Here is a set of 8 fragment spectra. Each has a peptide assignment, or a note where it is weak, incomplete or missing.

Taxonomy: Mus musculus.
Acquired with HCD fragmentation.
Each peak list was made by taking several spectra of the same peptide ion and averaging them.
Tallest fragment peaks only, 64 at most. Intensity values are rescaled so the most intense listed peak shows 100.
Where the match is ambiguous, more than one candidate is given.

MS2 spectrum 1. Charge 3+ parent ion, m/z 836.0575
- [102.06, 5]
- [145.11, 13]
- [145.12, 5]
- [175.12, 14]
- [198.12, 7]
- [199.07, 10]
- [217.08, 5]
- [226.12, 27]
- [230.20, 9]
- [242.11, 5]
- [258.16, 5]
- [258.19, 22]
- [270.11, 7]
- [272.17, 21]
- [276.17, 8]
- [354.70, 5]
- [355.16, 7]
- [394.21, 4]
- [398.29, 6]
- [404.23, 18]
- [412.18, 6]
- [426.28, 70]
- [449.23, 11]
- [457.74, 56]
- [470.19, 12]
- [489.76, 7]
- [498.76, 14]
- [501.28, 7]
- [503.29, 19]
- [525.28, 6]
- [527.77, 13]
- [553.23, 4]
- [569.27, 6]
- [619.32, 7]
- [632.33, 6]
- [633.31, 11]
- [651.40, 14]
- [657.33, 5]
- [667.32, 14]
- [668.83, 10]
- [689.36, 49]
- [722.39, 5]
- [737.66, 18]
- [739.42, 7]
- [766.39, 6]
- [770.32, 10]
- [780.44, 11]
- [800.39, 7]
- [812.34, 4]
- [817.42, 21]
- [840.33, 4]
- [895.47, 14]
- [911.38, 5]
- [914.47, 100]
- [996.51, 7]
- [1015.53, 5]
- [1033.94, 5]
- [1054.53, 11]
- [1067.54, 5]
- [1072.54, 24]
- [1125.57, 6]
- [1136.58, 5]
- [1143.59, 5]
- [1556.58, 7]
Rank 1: (itraq4)-LPAPQEDTAS(ph)EAGTPQGEVQTR (confidence 0.95); or (itraq4)-LPAPQEDT(ph)ASEAGTPQGEVQTR (confidence 0.05)
Peak annotations, taking the likeliest candidate:
y1	175.12
y2	276.17
y3	404.23
y4	503.29
y5	632.33
y6	689.36
y7	817.42
y8	914.47
y8²⁺	457.74
y9	1015.53
y10	1072.54
b1	258.19
b3	426.28
b5	651.40
b6	780.44
b7	895.47
b8	996.51
b9	1067.54
y2-H2O	258.16
y7-NH3	800.39
y8-NH3²⁺	449.23
y10-H2O	1054.53
y10-H2O²⁺	527.77
y11-H2O	1125.57
b10-H3PO4	1136.58
a1	230.20
a3	398.29
int PQ-CO	198.12
int DT-H2O	199.07
int DT	217.08
int PQ	226.12
int PQE	355.16
int PAPQ	394.21
int PQGE	412.18
int PQED	470.19
Imm-E	102.06
intact tag	145.11

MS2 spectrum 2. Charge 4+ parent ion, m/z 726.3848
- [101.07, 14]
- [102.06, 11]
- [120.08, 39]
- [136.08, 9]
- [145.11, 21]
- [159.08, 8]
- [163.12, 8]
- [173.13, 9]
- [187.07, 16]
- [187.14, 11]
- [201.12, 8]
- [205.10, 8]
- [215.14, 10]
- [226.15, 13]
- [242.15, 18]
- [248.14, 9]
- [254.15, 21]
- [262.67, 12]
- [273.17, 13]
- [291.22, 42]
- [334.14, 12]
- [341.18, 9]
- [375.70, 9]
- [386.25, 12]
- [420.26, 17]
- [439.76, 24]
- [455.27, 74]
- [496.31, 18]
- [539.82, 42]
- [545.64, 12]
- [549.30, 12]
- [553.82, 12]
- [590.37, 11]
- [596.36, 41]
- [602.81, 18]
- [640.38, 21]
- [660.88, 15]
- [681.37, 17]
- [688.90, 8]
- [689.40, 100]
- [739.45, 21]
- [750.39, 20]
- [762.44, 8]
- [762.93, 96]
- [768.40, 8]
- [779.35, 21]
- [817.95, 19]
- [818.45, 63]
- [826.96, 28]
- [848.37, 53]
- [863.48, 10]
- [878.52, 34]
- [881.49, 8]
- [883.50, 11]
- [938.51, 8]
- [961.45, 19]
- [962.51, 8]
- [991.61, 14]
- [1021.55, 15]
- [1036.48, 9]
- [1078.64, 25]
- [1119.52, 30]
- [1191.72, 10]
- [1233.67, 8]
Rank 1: (itraq4)-QLS(ph)PESLGTLQFGELSLGK(itraq4)EEK(itraq4) (confidence 0.99)
Peak annotations:
y1	291.22
y2	420.26
y3	549.30
y5	878.52
y5²⁺	439.76
y6	991.61
y6²⁺	496.31
y7	1078.64
y7²⁺	539.82
y8	1191.72
y8²⁺	596.36
y9²⁺	660.88
y10²⁺	689.40
y11²⁺	762.93
y12²⁺	826.96
y13²⁺	883.50
b1	273.17
b2	386.25
b5	779.35
b8	1036.48
y12-H2O²⁺	817.95
y12-NH3²⁺	818.45
b3-H3PO4	455.27
b5-H3PO4	681.37
b6-H3PO4	768.40
b6-H2O	848.37
b7-H3PO4	881.49
b7-H2O	961.45
b8-H3PO4	938.51
b9-H2O	1119.52
int GT	159.08
int SL-CO	173.13
int GE	187.07
int TL-CO	187.14
int SL	201.12
int FG	205.10
int TL	215.14
int LQ	242.15
int FGE	334.14
Imm-Q	101.07
Imm-E	102.06
Imm-F	120.08
intact tag	145.11

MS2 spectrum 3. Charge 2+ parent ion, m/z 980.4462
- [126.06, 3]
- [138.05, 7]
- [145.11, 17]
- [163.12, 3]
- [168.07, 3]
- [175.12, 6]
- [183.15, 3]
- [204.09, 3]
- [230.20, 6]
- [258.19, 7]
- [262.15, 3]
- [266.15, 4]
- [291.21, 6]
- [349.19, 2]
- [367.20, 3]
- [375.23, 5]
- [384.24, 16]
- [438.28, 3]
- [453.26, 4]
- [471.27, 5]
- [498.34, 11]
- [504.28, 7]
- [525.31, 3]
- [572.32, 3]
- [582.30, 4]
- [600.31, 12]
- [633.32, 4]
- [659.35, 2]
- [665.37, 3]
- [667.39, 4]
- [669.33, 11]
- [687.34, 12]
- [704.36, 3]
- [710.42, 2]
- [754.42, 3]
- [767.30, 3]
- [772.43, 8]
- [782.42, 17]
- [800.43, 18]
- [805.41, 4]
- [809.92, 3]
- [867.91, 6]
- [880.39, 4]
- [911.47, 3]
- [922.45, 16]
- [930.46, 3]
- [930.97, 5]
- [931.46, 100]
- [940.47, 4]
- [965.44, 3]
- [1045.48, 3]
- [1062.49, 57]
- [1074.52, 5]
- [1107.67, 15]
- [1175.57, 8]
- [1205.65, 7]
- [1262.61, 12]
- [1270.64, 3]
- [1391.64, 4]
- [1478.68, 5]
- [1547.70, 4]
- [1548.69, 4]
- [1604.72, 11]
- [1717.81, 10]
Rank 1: (itraq4)-LGS(ph)SESLPC(cam)TAEELSR (confidence 0.98)
Peak annotations:
y1	175.12
y2	262.15
y3	375.23
y4	504.28
y5	633.32
y6	704.36
y7	805.41
y8	965.44
y9	1062.49
y10	1175.57
y11	1262.61
y12	1391.64
y13	1478.68
b1	258.19
y14-H3PO4	1547.70
y15-H3PO4	1604.72
b3-H3PO4	384.24
b4-H3PO4	471.27
b5-H3PO4	600.31
b6-H3PO4	687.34
b7-H3PO4	800.43
b7-H2O	880.39
a1	230.20
p-H3PO4²⁺	931.46
intact tag	145.11
y14-H3PO4 13C	1548.69

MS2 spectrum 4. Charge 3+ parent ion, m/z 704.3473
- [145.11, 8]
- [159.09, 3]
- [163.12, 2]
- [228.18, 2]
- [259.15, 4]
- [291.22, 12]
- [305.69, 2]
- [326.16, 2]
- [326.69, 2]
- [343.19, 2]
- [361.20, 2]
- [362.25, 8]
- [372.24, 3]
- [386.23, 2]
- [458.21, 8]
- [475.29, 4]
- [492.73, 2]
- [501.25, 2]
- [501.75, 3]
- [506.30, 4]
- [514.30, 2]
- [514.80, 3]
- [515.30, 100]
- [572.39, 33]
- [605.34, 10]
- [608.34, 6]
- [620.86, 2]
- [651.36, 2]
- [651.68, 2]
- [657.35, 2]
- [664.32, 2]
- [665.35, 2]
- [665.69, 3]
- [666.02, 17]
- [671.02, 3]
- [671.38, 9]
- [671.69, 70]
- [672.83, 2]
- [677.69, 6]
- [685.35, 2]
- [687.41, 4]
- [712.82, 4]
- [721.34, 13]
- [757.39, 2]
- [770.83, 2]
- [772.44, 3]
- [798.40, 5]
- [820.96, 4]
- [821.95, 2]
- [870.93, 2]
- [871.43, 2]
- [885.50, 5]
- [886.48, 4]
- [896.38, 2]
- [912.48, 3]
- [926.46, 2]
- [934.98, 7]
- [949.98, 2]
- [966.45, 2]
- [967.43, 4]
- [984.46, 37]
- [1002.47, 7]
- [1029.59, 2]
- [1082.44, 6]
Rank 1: (itraq4)-AQNS(ph)RDADWRDPLAK(itraq4) (confidence 0.99)
Peak annotations:
y1	291.22
y2	362.25
y4	572.39
y5	687.41
y7	1029.59
y7²⁺	515.30
y9²⁺	608.34
b6	896.38
b8	1082.44
b10²⁺	712.82
y7-H2O²⁺	506.30
b6-H3PO4	798.40
b8-H3PO4	984.46
b8-H3PO4²⁺	492.73
b11-H3PO4²⁺	721.34
p-H3PO4³⁺	671.69
int WR	343.19
int DWR	458.21
Imm-W	159.09
intact tag	145.11

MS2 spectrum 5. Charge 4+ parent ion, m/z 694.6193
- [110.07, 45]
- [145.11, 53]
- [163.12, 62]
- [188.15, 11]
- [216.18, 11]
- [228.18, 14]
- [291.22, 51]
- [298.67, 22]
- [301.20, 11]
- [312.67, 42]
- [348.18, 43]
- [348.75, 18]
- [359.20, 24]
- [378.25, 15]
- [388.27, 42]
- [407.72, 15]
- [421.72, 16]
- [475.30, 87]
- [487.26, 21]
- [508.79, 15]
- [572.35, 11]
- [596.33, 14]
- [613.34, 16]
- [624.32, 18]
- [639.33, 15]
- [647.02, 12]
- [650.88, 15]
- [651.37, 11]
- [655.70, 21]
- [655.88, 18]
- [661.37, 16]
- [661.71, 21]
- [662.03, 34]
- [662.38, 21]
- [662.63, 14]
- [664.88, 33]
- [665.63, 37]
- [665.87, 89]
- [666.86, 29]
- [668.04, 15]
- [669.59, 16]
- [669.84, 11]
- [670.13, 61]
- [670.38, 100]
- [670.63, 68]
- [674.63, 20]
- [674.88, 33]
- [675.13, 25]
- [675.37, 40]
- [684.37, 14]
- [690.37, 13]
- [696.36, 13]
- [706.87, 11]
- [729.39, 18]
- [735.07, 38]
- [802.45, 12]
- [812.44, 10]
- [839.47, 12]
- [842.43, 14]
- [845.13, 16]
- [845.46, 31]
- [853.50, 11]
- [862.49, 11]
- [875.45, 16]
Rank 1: (itraq4)-VDAGHAFLTK(itraq4)PPAREPASS(ph)PSK(itraq4) (confidence 0.70); or (itraq4)-VDAGHAFLTK(itraq4)PPAREPAS(ph)SPSK(itraq4) (confidence 0.15)
Peak annotations, taking the likeliest candidate:
y1	291.22
y2	378.25
y3	475.30
b2	359.20
b4	487.26
b5	624.32
b5²⁺	312.67
b6²⁺	348.18
b7	842.43
b7²⁺	421.72
b10²⁺	664.88
y12-H3PO4²⁺	675.37
b10-H2O²⁺	655.88
a1	216.18
a5	596.33
p-H3PO4⁴⁺	670.13
p-NH3⁴⁺	690.37
Imm-H	110.07
intact tag	145.11
p-H3PO4⁴⁺ 13C	670.38
p-H3PO4⁴⁺ 13C2	670.63

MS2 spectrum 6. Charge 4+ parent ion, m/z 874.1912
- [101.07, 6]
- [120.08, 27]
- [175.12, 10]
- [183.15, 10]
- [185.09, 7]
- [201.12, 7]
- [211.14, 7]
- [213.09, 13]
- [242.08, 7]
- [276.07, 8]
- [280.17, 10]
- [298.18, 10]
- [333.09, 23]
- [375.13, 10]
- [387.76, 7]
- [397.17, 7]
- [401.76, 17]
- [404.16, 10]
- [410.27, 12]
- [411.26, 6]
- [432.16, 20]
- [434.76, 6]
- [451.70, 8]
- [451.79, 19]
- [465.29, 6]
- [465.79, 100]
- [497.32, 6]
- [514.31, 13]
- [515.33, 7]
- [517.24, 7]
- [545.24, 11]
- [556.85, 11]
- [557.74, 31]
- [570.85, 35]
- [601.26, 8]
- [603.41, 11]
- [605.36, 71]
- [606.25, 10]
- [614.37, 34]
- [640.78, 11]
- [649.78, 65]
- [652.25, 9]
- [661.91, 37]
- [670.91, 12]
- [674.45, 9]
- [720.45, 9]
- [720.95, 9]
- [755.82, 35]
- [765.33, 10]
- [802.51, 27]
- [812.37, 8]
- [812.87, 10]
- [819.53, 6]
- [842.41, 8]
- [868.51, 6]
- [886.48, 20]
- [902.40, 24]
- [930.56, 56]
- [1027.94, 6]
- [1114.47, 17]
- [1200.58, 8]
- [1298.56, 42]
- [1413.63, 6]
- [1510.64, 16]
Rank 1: (itraq4)-SK(itraq4)VAQQPLSLVGC(cam)DVLPDPSPDHLY(ph)SFR (confidence 0.99)
Peak annotations:
y1	175.12
y4	652.25
y5	765.33
y6	902.40
y6²⁺	451.70
y8	1114.47
y8²⁺	557.74
y9²⁺	601.26
y10	1298.56
y10²⁺	649.78
y12	1510.64
y12²⁺	755.82
y13²⁺	812.37
y17²⁺	1027.94
b3	603.41
b4	674.45
b5	802.51
b5²⁺	401.76
b6	930.56
b6²⁺	465.79
b7²⁺	514.31
b8²⁺	570.85
b9²⁺	614.37
b10²⁺	670.91
b11²⁺	720.45
b14²⁺	886.48
y10-H2O²⁺	640.78
b9-H2O²⁺	605.36
b10-H2O²⁺	661.91
int PL-CO	183.15
int PS	185.09
int LS	201.12
int PL	211.14
int PD	213.09
int C(cam)D	276.07
int PLS-H2O	280.17
int PLS	298.18
int GC(cam)D	333.09
int C(cam)DV	375.13
int PDPS	397.17
int PLSL	411.26
int VGC(cam)D	432.16
Imm-Q	101.07
Imm-F	120.08
b11²⁺ 13C	720.95
y13²⁺ 13C	812.87

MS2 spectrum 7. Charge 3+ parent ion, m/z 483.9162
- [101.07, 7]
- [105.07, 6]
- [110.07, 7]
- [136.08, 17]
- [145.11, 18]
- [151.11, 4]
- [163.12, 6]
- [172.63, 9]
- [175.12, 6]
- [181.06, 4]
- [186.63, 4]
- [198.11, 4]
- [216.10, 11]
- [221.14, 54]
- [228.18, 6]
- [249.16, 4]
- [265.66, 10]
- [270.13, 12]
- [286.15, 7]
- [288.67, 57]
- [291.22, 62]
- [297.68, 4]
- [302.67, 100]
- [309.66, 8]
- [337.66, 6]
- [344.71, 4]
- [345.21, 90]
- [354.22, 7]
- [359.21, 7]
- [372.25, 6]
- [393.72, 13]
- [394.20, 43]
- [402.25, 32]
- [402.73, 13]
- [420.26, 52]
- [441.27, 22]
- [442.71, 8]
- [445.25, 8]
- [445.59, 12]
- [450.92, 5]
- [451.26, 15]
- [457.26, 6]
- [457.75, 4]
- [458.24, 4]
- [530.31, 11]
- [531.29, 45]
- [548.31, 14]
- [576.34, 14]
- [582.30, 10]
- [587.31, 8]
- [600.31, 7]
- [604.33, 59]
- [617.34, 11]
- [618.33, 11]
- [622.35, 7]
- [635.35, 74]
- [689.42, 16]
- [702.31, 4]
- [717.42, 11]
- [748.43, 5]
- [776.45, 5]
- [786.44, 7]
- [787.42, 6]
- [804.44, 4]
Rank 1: (itraq4)-RAS(ph)YISQEK(itraq4) (confidence 0.99)
Peak annotations:
y1	291.22
y2	420.26
y3	548.31
y4	635.35
y5	748.43
b1²⁺	151.11
b2	372.25
b2²⁺	186.63
b3²⁺	270.13
b4	702.31
y2-H2O	402.25
y3-H2O	530.31
y3-NH3	531.29
y3-H2O²⁺	265.66
y4-H2O	617.34
y4-NH3	618.33
y4-NH3²⁺	309.66
b3-H3PO4	441.27
b3-H3PO4²⁺	221.14
b4-H3PO4	604.33
b4-H3PO4²⁺	302.67
b5-H3PO4	717.42
b5-H3PO4²⁺	359.21
b6-H3PO4²⁺	402.73
b6-H2O²⁺	442.71
p-H3PO4³⁺	451.26
int SQ	216.10
Imm-Q	101.07
Imm-Y	136.08
intact tag	145.11

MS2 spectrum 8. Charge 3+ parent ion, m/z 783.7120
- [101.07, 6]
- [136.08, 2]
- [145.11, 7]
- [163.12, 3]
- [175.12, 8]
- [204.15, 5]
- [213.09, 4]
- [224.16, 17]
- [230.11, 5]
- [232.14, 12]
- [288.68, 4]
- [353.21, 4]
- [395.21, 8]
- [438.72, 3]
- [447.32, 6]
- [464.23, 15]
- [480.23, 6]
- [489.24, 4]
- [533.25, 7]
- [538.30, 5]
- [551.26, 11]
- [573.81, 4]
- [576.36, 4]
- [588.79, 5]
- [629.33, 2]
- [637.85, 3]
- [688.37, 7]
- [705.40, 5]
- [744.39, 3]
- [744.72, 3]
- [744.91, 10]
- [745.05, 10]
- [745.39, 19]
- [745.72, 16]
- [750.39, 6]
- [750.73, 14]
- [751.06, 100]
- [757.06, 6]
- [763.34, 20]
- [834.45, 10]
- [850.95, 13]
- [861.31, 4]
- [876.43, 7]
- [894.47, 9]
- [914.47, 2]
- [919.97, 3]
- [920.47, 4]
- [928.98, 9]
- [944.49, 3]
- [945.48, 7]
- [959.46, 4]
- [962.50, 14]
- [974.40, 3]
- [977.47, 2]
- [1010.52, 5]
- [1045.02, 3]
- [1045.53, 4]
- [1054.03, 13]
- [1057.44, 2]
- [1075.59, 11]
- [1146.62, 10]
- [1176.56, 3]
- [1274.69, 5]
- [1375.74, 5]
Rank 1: (itraq4)-SYS(ph)SPDITQALQEEEK(itraq4)R (confidence 0.70); or (itraq4)-SYSS(ph)PDITQALQEEEK(itraq4)R (confidence 0.25)
Peak annotations, taking the likeliest candidate:
y1	175.12
y2	447.32
y2²⁺	224.16
y3	576.36
y3²⁺	288.68
y4	705.40
y4²⁺	353.21
y5	834.45
y6	962.50
y7	1075.59
y7²⁺	538.30
y8	1146.62
y8²⁺	573.81
y9	1274.69
y9²⁺	637.85
y10	1375.74
y10²⁺	688.37
y11²⁺	744.91
y13²⁺	850.95
y14²⁺	894.47
b1	232.14
b2	395.21
b7	974.40
y6-H2O	944.49
y6-NH3	945.48
y9-NH3²⁺	629.33
y15-H3PO4²⁺	928.98
y16-H3PO4²⁺	1010.52
b3-H3PO4	464.23
b4-H3PO4	551.26
b6-H3PO4	763.34
b7-H3PO4	876.43
b8-H3PO4	977.47
b8-H2O	1057.44
b10-H3PO4	1176.56
a1	204.15
p-H3PO4³⁺	751.06
int PD	213.09
int TQ	230.11
Imm-Q	101.07
Imm-Y	136.08
intact tag	145.11